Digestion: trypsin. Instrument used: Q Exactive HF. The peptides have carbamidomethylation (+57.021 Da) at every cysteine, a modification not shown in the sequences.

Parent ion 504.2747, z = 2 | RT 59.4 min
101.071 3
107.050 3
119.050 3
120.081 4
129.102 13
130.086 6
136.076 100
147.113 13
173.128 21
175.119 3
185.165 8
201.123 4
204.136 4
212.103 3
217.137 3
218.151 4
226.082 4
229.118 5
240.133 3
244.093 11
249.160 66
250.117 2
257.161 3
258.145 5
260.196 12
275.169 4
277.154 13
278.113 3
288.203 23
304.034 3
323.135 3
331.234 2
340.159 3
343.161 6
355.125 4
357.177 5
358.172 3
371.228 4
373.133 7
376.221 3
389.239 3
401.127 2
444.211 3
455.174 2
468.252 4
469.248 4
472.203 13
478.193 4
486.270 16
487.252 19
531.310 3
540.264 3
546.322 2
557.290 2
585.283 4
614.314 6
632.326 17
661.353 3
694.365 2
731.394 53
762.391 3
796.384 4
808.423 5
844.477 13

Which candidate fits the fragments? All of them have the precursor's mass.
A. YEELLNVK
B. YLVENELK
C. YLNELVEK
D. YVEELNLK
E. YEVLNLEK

Select B (YLVENELK).

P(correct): 99%
Fragment matches: 129.10 y1-H2O; 130.09 y1-NH3; 136.08 immonium Y; 147.11 y1; 201.12 int. VE-CO; 226.08 int. EN-H2O; 229.12 int. VE; 244.09 int. EN; 249.16 a2; 260.20 y2; 277.15 b2; 343.16 int. VEN; 355.13 int. ENE-H2O; 357.18 int. NEL; 371.23 y3-H2O; 373.13 int. ENE; 376.22 b3; 389.24 y3; 472.20 int. VENE; 487.25 b4-H2O; 614.31 y5-H2O; 632.33 y5; 731.39 y6; 844.48 y7